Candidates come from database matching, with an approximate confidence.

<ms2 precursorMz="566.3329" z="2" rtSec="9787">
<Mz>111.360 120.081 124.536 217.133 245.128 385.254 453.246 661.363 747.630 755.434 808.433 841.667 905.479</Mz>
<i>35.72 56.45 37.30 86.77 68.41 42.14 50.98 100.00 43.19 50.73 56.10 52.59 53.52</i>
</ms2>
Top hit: LIPFFEPIR
P(correct): 0.99
Modifications: none; Calculated monoisotopic mass: 1130.6488 Da; Mass error: +2.1 ppm; Matched intensity: 70%; Bond coverage: 4 of 8; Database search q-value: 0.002; Order not fixed by the main ion series: F5-E6, P7-R9
Explained peaks:
mz,ion
120.081,Imm-F
217.133,internal-PF-CO
245.128,internal-PF
385.254,y3
453.246,y7++
661.363,y5
808.433,y6
905.479,y7

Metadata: The specimen is from Physcomitrium patens. The sample: material: protonema; treatment: low light; mixed genotypes: wild type background (plastid roGFP2 sensor line) and gr1 knockout. The digestion used trypsin. Precursors were fragmented using HCD; instrument: Q Exactive.